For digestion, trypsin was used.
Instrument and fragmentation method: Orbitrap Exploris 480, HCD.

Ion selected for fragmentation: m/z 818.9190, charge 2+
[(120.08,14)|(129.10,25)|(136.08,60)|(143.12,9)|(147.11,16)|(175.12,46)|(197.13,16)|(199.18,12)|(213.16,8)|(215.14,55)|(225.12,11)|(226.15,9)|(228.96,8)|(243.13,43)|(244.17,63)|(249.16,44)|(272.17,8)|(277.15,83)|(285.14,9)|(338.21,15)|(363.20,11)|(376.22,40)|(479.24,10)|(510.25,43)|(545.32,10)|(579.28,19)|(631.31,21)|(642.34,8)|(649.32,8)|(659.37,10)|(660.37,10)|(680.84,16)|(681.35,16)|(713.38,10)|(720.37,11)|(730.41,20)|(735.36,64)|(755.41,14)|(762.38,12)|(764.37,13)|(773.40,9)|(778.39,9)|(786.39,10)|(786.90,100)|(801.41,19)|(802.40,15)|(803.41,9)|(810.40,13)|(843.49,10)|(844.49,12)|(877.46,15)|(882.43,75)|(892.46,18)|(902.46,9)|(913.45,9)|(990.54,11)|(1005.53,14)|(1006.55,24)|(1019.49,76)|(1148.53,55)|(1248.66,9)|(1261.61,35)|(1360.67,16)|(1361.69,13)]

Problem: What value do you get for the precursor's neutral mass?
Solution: 1635.823 Da = 2 × (m/z − 1.00728).

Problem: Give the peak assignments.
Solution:
175.12  y1
363.20  y3
579.28  y5
735.36  y7
882.43  y8
1019.49  y9
510.25  y9^2
1148.53  y10
1261.61  y11
631.31  y11^2
1360.67  y12
680.84  y12^2
762.38  y13^2
277.15  b2
376.22  b3
755.41  b6
902.46  b7
681.35  b12^2
249.16  a2
810.40  precursor-17^2
213.16  internal VL
215.14  internal LE-28
225.12  internal LE-18
243.13  internal LE
285.14  internal HF
120.08  immonium F
136.08  immonium Y

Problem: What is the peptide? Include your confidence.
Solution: LYVLEHFGVSESTR - secure, 99%